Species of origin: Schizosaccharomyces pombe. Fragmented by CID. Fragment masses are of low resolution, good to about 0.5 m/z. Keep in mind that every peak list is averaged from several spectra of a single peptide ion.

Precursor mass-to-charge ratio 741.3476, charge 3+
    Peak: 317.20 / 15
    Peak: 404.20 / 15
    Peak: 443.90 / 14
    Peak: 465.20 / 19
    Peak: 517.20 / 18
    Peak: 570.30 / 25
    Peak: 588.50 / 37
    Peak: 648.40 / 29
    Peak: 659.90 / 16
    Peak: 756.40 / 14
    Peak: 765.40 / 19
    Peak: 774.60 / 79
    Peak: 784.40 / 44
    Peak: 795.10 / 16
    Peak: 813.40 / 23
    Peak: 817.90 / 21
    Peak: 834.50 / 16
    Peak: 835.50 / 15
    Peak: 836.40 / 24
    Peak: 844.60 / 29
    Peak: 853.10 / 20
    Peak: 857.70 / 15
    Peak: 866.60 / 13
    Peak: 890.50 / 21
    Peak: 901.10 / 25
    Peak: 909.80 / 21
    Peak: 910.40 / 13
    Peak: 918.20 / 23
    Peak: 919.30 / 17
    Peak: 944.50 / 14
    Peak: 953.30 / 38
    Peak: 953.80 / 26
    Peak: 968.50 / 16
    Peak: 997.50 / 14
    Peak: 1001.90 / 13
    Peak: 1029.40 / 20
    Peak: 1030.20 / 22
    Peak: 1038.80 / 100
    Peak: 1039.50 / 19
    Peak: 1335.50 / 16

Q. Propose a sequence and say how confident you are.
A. DNGTYDFSM(ox)SSGGLVSALSGLK, 99%

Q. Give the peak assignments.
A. 317.20 -> y3, 404.20 -> y4, 517.20 -> y5, 588.50 -> y6, 648.40 -> b6-H2O, 765.40 -> b15-H2O²⁺, 774.60 -> y8, 813.40 -> b7, 817.90 -> b16²⁺, 836.40 -> y17²⁺, 844.60 -> b17-H2O²⁺, 901.10 -> b18-H2O²⁺, 918.20 -> y18²⁺, 944.50 -> y10 or b19-H2O²⁺, 953.30 -> b19²⁺, 968.50 -> y19²⁺, 1001.90 -> y11, 1029.40 -> b9-H2O or b21-H2O²⁺, 1038.80 -> b21²⁺, 1335.50 -> b13

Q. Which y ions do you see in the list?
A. y3, y4, y5, y6, y8, y11, y17, y18 and y19.

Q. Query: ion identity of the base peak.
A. m/z 1038.80 corresponds to b21²⁺, i.e. the first 21 residues (DNGTYDFSMSSGGLVSALSGL), charge 2+.